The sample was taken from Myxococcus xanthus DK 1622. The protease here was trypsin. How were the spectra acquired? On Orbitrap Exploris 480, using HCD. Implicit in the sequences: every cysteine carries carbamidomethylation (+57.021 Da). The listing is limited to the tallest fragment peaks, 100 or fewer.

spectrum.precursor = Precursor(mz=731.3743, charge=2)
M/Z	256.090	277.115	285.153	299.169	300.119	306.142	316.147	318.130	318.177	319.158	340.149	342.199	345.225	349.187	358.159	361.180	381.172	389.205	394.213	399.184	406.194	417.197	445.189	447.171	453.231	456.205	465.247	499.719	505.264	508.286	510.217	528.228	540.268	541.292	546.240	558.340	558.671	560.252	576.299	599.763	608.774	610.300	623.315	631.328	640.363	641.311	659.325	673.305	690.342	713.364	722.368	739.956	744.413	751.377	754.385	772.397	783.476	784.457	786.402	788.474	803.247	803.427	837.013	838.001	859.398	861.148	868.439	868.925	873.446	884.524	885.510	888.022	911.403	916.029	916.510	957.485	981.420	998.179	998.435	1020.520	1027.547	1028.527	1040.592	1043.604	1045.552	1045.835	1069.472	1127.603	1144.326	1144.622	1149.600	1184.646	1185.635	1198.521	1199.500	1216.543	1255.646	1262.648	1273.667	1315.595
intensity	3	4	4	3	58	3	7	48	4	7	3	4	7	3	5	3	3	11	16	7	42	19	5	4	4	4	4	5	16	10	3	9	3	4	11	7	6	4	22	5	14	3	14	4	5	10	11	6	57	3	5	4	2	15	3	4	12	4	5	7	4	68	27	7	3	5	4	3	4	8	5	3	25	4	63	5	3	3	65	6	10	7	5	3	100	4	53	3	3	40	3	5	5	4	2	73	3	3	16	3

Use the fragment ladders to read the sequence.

At charge 2+, a precursor m/z of 731.3743 gives a neutral mass of 1460.734 Da.

From a start of water plus a proton (19.018), the y ions read from the C-terminal end:
y 319.158: +300.140 = a gap that may be H + Y, or N + W (this step gives no order)
y 406.194: +87.036 = S
y 505.264: +99.070 = V
y 576.299: +71.035 = A
y 690.342: +114.043 = N
y 803.427: +113.085 = L/I
y 916.510: +113.083 = L/I
y 1045.552: +129.042 = E
y 1144.622: +99.070 = V
y 1273.667: +129.045 = E
Difference between MH+ and the last y ion: 188.07 = a gap that may be G + M, or S + T (this step gives no order)

b ions read from the N-terminal end; the starting point is a proton (1.007):
b 318.130: +317.123 = a gap that may be M + W (this step gives no order)
b 417.197: +99.067 = V
b 546.240: +129.043 = E
b 659.325: +113.085 = L/I
b 957.485: +298.160 = an unassigned stretch

What the steps support is [gap 188.07]EVELLNAVS[gap 300.140]; they leave the rest open. L is written for L/I.

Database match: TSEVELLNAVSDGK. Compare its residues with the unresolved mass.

188.07: TS, 188.080 by calculation
300.140: DGK, 300.143 by calculation
Its calculated mass is 1460.736 Da, and the precursor gives 1460.734.

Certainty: almost certain
Matched peaks: 1045.552: y10, 803.427: y8, 916.510: y9, 300.119: b3-H2O, 690.342: y7, 318.130: b3, 406.194: y4, 1144.622: y11, 576.299: y6, 417.197: b4, 505.264: y5, 1273.667: y12, 659.325: b6, 546.240: b5, 389.205: a4, 1027.547: y10-H2O, 641.311: b6-H2O, 528.228: b5-H2O, 1028.527: y10-NH3, 399.184: b4-H2O, 319.158: y3, 722.368: p-H2O++, 957.485: b9, 445.189: SEVE internal, 786.402: y8-NH3, 358.159: EVE internal, 868.439: b8-H2O, 631.328: a6, 340.149: EVE-H2O internal, 1255.646: y12-H2O, 1127.603: y11-NH3, 299.169: LNA internal
Further peaks fit a co-eluting peptide: FVFASCQDYIGR [z=2] - 345.225: y3, 394.213: b3, 465.247: b4, 508.286: y4, 623.315: y5, 751.377: y6, 911.403: y7, 998.435: y8, 1069.472: y9, 1216.543: y10